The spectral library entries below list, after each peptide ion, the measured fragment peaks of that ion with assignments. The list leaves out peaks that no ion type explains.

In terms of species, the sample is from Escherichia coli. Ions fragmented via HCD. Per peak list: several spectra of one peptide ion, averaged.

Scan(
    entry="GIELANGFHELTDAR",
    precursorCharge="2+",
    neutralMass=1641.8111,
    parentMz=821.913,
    MZ=np.array([120.081, 143.119, 171.114, 175.120, 197.129, 215.140, 246.157, 300.157, 314.173, 361.187, 385.246, 413.241, 428.216, 456.283, 462.233, 484.279, 523.258, 575.318, 580.283, 615.800, 672.343, 686.348, 704.361, 727.860, 728.356, 736.864, 812.915, 813.408, 841.420, 939.472, 988.489, 1045.510, 1068.517, 1142.535, 1159.556, 1213.570, 1230.593, 1343.680, 1380.658, 1397.681, 1472.726]),
    relInt=np.array([11, 38, 46, 18, 5, 7, 100, 48, 5, 7, 5, 10, 8, 6, 9, 6, 5, 13, 13, 13, 19, 6, 17, 7, 8, 14, 10, 24, 31, 7, 13, 32, 7, 5, 44, 5, 39, 11, 6, 21, 6]),
    ion=["immonium F", "a2", "b2", "y1", "internal LT-H2O", "internal LT", "y2", "b3", "internal ELA", "y3", "a4", "b4", "internal ELAN", "a5", "y4", "b5", "y9²⁺", "y5", "y10²⁺", "y11²⁺", "y12²⁺", "y6-H2O", "y6", "y13-H2O²⁺", "y13-NH3²⁺", "y13²⁺", "precursor-H2O²⁺", "precursor-NH3²⁺", "y7", "b9", "y8", "y9", "b10", "y10-NH3", "y10", "y11-NH3", "y11", "y12", "b13-NH3", "b13", "y13"]
)
Confidence: 0.99

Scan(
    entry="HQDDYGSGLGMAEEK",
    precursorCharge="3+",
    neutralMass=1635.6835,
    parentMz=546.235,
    MZ=np.array([129.102, 130.086, 136.076, 147.113, 161.074, 173.092, 189.069, 201.087, 244.092, 249.098, 258.145, 260.106, 266.125, 276.155, 330.128, 387.187, 389.149, 393.145, 405.198, 476.235, 496.178, 607.275, 631.247, 659.242, 664.297, 716.264, 777.379, 834.401, 842.305, 860.316]),
    relInt=np.array([36, 17, 97, 31, 7, 24, 9, 21, 12, 4, 26, 10, 15, 27, 6, 15, 5, 7, 9, 27, 56, 14, 6, 17, 100, 20, 10, 12, 19, 40]),
    ion=["y1-H2O", "y1-NH3", "immonium Y", "y1", "internal GM-CO", "internal AE-CO", "internal GM", "internal AE", "internal QD", "b2-NH3", "y2-H2O", "internal GMA", "b2", "y2", "b5²⁺", "y3-H2O", "internal GMAE", "b7-H2O²⁺", "y3", "y4", "b4", "y5", "a5", "b5", "y6", "b6", "y7", "y8", "b8-H2O", "b8"]
)
Confidence: 0.99

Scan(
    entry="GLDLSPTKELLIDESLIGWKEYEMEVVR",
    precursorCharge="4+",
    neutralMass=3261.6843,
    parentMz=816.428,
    MZ=np.array([243.136, 245.079, 286.142, 314.101, 327.207, 332.111, 373.259, 486.261, 502.304, 527.796, 569.332, 591.799, 633.344, 682.410, 684.840, 713.349, 762.387, 769.891, 826.438, 869.948, 925.452, 926.471, 941.501, 955.504, 991.984, 1031.541, 1048.528, 1167.672, 1182.590, 1368.679, 1425.692, 1538.783]),
    relInt=np.array([10, 19, 67, 25, 23, 23, 33, 20, 20, 15, 20, 26, 38, 38, 19, 48, 31, 56, 25, 46, 63, 38, 56, 19, 100, 17, 64, 65, 49, 23, 77, 22]),
    ion=["internal EL", "internal DE", "b3", "internal DES-H2O", "internal PTK", "internal DES", "y3", "b5", "y4", "b10²⁺", "internal PTKEL", "y9²⁺", "y5", "internal PTKELL", "y10²⁺", "y11²⁺", "y6", "y12²⁺", "y13²⁺", "y14²⁺", "y7", "y7 M+1", "b9", "y24³⁺", "y16²⁺", "y26³⁺", "y17²⁺", "b11", "y9", "y10", "y11", "y12"]
)
Confidence: 0.99

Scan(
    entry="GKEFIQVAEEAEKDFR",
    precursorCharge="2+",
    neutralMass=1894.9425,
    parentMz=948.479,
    MZ=np.array([175.119, 186.124, 242.150, 277.118, 297.155, 315.166, 322.187, 372.192, 389.218, 390.202, 434.241, 437.214, 444.223, 462.234, 518.262, 547.324, 557.312, 565.309, 575.319, 661.321, 685.367, 686.353, 694.352, 703.377, 717.864, 765.388, 774.451, 784.437, 785.425, 791.399, 802.445, 855.920, 873.485, 894.430, 939.473, 939.968, 1002.524, 1023.473, 1077.488, 1094.510, 1131.568, 1193.579, 1202.604, 1303.628, 1304.615, 1321.638, 1331.647, 1434.722, 1556.757, 1574.770, 1581.791, 1710.833]),
    relInt=np.array([11, 22, 4, 11, 17, 19, 100, 4, 6, 6, 8, 10, 3, 28, 3, 18, 4, 13, 27, 4, 5, 6, 7, 13, 4, 17, 5, 4, 5, 13, 20, 12, 8, 19, 9, 15, 6, 30, 3, 96, 5, 59, 4, 8, 19, 78, 5, 33, 4, 22, 16, 6]),
    ion=["y1", "b2", "internal IQ", "internal EF", "b3-H2O", "b3", "y2", "internal EFI-H2O", "internal FIQ", "internal EFI", "a4", "y3", "b4-H2O", "b4", "internal EFIQ", "a5", "b5-H2O", "y4", "b5", "y11²⁺", "b6-H2O", "b6-NH3", "y5", "b6", "y12²⁺", "y6", "a7", "b7-H2O", "b7-NH3", "y13²⁺", "b7", "y14²⁺", "b8", "y7", "precursor-H2O²⁺", "precursor-NH3²⁺", "b9", "y8", "y9-NH3", "y9", "b10", "y10", "b11", "y11-H2O", "y11-NH3", "y11", "b12", "y12", "b14-H2O", "b14", "y13", "y14"]
)
Confidence: 0.99

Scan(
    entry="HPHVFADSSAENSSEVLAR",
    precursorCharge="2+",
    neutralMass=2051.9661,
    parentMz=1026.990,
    MZ=np.array([175.119, 209.139, 235.119, 237.134, 246.156, 334.187, 354.167, 384.203, 453.235, 458.308, 471.245, 786.366, 875.456, 909.933, 958.458, 1004.498, 1017.984, 1075.535, 1162.567, 1249.601, 1364.626, 1435.663, 1582.733, 1681.802, 1818.861]),
    relInt=np.array([10, 31, 100, 36, 2, 5, 66, 4, 6, 6, 4, 5, 6, 16, 6, 3, 59, 4, 5, 24, 11, 14, 46, 34, 24]),
    ion=["y1", "internal HV-CO", "b2", "internal HV", "y2", "internal PHV", "b3-H2O", "internal HVF", "b4-H2O", "y4", "b4", "b7-H2O", "y8", "y17²⁺", "y18²⁺", "y9", "precursor-H2O²⁺", "y10", "y11", "y12", "y13", "y14", "y15", "y16", "y17"]
)
Confidence: 0.99

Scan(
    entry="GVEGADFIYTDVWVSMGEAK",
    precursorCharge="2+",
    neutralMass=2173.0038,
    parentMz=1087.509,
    MZ=np.array([157.097, 201.123, 218.150, 229.118, 244.092, 261.159, 286.138, 343.161, 373.134, 386.203, 391.159, 404.213, 414.197, 511.213, 529.223, 535.254, 622.285, 648.297, 658.280, 676.291, 721.353, 761.381, 771.364, 789.375, 907.432, 1006.506, 1121.528, 1222.575, 1367.630, 1385.639, 1498.720, 1645.793, 1760.819, 1888.882]),
    relInt=np.array([18, 4, 12, 4, 7, 5, 9, 6, 17, 12, 7, 19, 7, 11, 10, 15, 66, 7, 8, 18, 28, 6, 6, 12, 40, 22, 22, 45, 6, 100, 36, 17, 18, 5]),
    ion=["b2", "y2-NH3", "y2", "internal VE", "internal GAD", "internal FI", "b3", "b4", "internal EGAD", "y4-H2O", "internal GADF", "y4", "b5", "b6-H2O", "b6", "y5", "y6", "a7", "b7-H2O", "b7", "y7", "a8", "b8-H2O", "b8", "y8", "y9", "y10", "y11", "y12-H2O", "y12", "y13", "y14", "y15", "y17"]
)
Confidence: 0.99